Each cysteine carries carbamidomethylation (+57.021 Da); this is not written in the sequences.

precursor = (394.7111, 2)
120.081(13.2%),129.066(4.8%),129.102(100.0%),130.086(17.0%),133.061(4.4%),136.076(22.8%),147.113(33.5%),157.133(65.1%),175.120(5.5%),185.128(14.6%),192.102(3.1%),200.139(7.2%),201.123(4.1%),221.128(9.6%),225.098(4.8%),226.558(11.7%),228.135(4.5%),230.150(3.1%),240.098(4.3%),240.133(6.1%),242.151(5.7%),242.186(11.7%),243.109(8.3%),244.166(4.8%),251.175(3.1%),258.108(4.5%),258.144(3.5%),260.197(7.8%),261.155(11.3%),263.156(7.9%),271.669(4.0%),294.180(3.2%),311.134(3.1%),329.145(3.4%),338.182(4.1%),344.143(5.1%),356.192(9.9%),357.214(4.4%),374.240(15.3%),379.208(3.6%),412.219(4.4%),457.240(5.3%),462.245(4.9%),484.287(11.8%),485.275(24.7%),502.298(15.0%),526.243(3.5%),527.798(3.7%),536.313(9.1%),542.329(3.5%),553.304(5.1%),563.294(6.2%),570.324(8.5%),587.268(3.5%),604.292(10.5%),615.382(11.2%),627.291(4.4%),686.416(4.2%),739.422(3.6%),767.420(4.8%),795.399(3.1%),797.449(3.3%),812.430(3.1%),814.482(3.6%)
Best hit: none found
Observed mass: 787.408 Da

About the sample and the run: The biological material was derived from Fervidobacterium pennivorans DSM 9078. Recorded for this sample: strain: DSM 9078; genome: CP003260. Digestion: trypsin. Tandem mass spectra were obtained on Orbitrap Exploris 480.